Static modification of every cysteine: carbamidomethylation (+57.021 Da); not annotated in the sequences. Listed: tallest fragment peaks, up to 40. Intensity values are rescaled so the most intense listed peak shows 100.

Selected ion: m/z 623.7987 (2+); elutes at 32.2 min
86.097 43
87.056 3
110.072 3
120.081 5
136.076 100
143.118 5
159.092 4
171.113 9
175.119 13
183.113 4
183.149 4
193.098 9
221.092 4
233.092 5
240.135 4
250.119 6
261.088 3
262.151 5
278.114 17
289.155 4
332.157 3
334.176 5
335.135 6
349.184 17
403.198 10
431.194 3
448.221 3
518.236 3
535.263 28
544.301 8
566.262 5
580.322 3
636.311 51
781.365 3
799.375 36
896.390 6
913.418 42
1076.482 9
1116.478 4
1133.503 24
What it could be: {"LGYNYTWSSR": "confident"}
Precursor mass error: +4.0 ppm
Share of listed intensity explained: 89%
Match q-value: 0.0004
From protein: Small ribosomal subunit protein uS3 (rpsC, A0A0S4KW28)
Protein positions: 12-21
Organism: Candidatus Nitrospira
Residues the ladder does not order: none
Explained peaks: Imm-L/I = 86.097; Imm-N = 87.056; Imm-Y = 136.076; a2 = 143.118; Imm-W = 159.092; b2 = 171.113; y1 = 175.119; int. GY-CO = 193.098; int. GY = 221.092; int. YN-CO = 250.119; y2 = 262.151; int. YN = 278.114; y3-NH3 = 332.157; b3 = 334.176; int. GYN = 335.135; y3 = 349.184; b4-NH3 = 431.194; b4 = 448.221; y4-NH3 = 518.236; y4 = 535.263; y5 = 636.311; y6-H2O = 781.365; y6 = 799.375; y7-NH3 = 896.390; y7 = 913.418; y8 = 1076.482; y9-NH3 = 1116.478; y9 = 1133.503

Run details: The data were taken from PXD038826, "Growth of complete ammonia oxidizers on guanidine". Material from Candidatus Nitrospira inopinata was analysed. Digestion: trypsin. Acquired on Q Exactive HF with HCD.